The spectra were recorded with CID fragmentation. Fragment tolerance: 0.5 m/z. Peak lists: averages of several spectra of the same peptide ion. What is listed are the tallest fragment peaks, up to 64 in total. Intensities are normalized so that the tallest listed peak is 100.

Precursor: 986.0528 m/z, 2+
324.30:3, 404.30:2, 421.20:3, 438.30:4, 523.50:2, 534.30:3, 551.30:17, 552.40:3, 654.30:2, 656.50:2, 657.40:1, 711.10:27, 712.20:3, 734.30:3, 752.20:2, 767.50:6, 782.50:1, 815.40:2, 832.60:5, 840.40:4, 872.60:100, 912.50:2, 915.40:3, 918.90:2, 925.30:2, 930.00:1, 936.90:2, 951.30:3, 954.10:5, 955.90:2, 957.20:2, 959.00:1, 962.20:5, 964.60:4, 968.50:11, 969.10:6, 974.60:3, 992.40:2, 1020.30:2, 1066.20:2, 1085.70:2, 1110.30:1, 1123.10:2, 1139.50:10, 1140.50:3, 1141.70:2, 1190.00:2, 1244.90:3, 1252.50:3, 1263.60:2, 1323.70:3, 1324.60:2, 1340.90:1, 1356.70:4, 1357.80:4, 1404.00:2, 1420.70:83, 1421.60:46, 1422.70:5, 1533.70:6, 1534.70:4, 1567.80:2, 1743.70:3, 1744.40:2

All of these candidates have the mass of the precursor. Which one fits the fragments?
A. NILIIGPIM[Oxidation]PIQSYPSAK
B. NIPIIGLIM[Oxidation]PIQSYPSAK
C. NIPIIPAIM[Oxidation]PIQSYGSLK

C = NIPIIPAIM[Oxidation]PIQSYGSLK. The number of matched b and y ions is 2 for A, 8 for B and 18 for C.

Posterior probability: 99%
Assignments: {"y_4+": 404.30, "b_4-NH3+": 421.20, "b_4+": 438.30, "a_5+": 523.50, "b_5-NH3+": 534.30, "b_5+": 551.30, "b_5+ iso1": 552.40, "y_6+": 654.30, "y_13++": 711.10, "y_14++": 767.50, "b_8-NH3+": 815.40, "b_8+": 832.60, "y_16++": 872.60, "y_9-H2O+": 974.60, "y_9+": 992.40, "y_10+": 1139.50, "y_10+ iso1": 1140.50, "y_11+": 1252.50, "y_12+": 1323.70, "y_12+ iso1": 1324.60, "y_13+": 1420.70, "y_13+ iso1": 1421.60, "y_14+": 1533.70, "y_14+ iso1": 1534.70, "b_14+": 1567.80}